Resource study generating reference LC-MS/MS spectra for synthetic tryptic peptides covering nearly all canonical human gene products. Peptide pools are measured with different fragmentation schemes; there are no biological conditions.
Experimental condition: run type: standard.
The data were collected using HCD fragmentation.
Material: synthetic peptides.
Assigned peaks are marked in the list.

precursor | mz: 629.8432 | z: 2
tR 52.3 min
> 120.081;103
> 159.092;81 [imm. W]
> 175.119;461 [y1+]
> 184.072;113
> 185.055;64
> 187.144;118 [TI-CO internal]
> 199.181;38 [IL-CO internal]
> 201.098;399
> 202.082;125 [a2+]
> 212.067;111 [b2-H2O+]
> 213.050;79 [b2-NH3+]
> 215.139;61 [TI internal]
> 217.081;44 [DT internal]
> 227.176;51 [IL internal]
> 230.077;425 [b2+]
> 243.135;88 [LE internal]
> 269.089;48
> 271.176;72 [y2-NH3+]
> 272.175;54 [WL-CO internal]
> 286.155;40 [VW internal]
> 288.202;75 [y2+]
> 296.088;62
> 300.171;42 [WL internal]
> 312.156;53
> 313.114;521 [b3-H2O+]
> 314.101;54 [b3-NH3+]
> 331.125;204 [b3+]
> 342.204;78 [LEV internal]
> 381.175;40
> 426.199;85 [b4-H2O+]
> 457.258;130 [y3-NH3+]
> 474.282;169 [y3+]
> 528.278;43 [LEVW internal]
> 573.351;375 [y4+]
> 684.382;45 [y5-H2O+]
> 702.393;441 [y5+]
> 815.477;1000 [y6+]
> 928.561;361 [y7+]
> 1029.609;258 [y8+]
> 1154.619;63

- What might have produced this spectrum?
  {"NDTILEVWLR": 0.99}

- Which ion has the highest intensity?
  The identity of the m/z 815.477 peak is y6+: the last 6 residues (LEVWLR), charge 1+.

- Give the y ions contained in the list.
  y1, y2, y3, y4, y5, y6, y7 and y8.

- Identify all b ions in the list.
  b2 and b3.